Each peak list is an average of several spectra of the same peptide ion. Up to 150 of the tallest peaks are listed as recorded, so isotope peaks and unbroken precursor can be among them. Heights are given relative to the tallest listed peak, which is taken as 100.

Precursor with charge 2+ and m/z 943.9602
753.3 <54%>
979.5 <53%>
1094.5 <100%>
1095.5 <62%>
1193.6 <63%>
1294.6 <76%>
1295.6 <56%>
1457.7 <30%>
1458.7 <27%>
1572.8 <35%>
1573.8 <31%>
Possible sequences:
1. TNVDYTVDLLNATEYR (prob. 0.90)
Modifications: none
Molecular formula: C82H127N21O30
Theoretical neutral mass: 1885.9058 Da
Stretches of unproven order: T1-V3, N11-R16
Identified fragments: 753.3 = y6+ | 979.5 = y8+ | 1094.5 = y9+ | 1095.5 = y9+ M+1 | 1193.6 = y10+ | 1294.6 = y11+ | 1295.6 = y11+ M+1 | 1457.7 = y12+ | 1458.7 = y12+ M+1 | 1572.8 = y13+ | 1573.8 = y13+ M+1

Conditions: The specimen is from Zea mays. Fragmentation by HCD. Fragments were measured at unit resolution, so match them within 0.5 m/z.